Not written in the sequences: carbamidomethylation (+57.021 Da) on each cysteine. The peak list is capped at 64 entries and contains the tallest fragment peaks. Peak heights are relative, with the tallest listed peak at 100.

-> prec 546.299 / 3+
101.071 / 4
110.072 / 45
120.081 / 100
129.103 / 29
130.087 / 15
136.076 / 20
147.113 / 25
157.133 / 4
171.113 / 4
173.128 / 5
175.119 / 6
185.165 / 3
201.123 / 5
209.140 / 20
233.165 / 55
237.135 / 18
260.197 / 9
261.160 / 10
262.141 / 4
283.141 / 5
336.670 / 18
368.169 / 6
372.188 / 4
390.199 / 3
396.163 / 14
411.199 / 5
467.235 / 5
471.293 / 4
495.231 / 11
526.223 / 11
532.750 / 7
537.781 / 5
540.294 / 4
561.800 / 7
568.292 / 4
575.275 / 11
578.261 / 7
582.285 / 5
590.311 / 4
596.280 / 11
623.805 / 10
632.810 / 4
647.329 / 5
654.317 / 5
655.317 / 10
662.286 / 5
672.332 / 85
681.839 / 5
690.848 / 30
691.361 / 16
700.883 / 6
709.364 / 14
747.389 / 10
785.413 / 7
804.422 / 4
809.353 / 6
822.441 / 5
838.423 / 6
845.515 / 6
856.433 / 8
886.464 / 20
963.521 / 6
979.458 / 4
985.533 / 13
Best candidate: HVFVGDHSGQVTILK
How sure: secure
Also possible: nothing close
Mods: none
Chemical formula: C74H117N21O21
Calculated mass: 1635.8733 Da
Backbone bonds with an ion: 9 of 14
Labelled peaks: 101.071: imm Q | 110.072: imm H | 120.081: imm F | 129.103: y1-18 | 130.087: y1-17 | 147.113: y1 | 209.140: a2 | 237.135: b2 | 260.197: y2 | 372.188: internal SGQV | 532.750: b10^2 | 540.294: b5 | 582.285: b11^2 | 623.805: b12-18^2 | 632.810: b12^2 | 655.317: b6 | 700.883: y13^2 | 845.515: y8

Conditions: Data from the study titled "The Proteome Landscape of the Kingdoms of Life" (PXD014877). Sample details: organism: Gallus gallus; fraction: high-pH fraction 7. Protein cleavage by trypsin. The instrument was Q Exactive, and the fragmentation method was HCD.